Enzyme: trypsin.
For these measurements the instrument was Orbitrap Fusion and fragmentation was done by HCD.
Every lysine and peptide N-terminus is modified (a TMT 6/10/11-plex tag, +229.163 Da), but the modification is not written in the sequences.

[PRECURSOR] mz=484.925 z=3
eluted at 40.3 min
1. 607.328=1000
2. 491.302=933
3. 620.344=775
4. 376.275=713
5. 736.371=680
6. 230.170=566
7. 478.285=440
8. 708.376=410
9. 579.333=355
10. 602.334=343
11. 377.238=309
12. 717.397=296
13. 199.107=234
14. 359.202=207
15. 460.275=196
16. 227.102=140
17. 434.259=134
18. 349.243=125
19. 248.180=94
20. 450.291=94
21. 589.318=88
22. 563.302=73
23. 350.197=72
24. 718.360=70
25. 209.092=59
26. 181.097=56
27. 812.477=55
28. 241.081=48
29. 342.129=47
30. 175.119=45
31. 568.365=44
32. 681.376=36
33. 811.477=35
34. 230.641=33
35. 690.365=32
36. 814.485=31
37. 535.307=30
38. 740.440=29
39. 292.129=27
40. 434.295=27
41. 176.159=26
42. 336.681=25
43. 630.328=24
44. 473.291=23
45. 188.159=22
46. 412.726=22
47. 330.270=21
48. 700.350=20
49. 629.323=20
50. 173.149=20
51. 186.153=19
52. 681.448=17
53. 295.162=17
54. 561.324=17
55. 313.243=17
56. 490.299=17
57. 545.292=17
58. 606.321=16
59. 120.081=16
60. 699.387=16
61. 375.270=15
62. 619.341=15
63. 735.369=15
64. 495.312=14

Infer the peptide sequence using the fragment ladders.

Since the precursor at m/z 484.925 has charge 3+, its neutral mass is 1451.753 Da.

y series, read from the C-terminus, beginning at water plus a proton (19.018):
y1 376.275: +357.257 = K(+229.16)
y2 491.302: +115.027 = D
y3 620.344: +129.042 = E
y4 717.397: +97.053 = P
Subtract the last y ion from the whole peptide (MH+): 735.36 = a stretch that the mass alone does not identify

b-ion series, N-terminus onward, starting at 1.007 (a proton):
b1 377.238: +376.231 = F with the terminal +229.16
b2 478.285: +101.047 = T
b3 607.328: +129.043 = E
b4 736.371: +129.043 = E

The peptide assignment is FTEEPEDK, for which the calculated mass is 1451.755 Da.

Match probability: 0.99
Ions assigned:
607.33  b3
491.30  y2
620.34  y3
376.28  y1
736.37  b4
230.17  cleaved tag
478.29  b2
708.38  a4
579.33  a3
602.33  y3-H2O
377.24  b1
717.40  y4
199.11  internal-EP-CO
359.20  y4(2+)
460.28  b2-H2O
227.10  internal-EP
349.24  a1
450.29  a2
589.32  b3-H2O
350.20  y4-H2O(2+)
718.36  b4-H2O
209.09  internal-EP-H2O
342.13  internal-PED
473.29  y2-H2O
120.08  F immonium
699.39  y4-H2O